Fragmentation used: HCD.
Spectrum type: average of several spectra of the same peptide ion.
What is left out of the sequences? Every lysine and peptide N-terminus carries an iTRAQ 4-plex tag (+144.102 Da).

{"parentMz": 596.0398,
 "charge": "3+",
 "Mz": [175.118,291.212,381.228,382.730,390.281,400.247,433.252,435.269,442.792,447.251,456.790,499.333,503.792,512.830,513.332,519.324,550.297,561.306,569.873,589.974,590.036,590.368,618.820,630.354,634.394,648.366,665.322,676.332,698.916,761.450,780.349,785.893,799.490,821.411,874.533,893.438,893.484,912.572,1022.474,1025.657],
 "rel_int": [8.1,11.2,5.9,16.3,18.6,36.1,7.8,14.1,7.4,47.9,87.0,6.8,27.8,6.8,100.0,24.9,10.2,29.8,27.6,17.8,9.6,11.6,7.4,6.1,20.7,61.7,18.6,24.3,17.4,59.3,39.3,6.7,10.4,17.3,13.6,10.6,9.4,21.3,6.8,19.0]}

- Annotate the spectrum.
  * 291.212 = y1
* 381.228 = y5++
* 390.281 = y2
* 400.247 = b5++
* 456.790 = b6++
* 513.332 = b7++
* 519.324 = y3
* 569.873 = b8++
* 590.036 = prec-H2O+++
* 590.368 = prec-NH3+++
* 630.354 = y4-H2O
* 634.394 = b9++
* 648.366 = y4
* 698.916 = b10++
* 761.450 = y5
* 799.490 = b5
* 874.533 = y6
* 912.572 = b6
* 1025.657 = b7

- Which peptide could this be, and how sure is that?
  #1 VKGPEIIIEEVK [99%]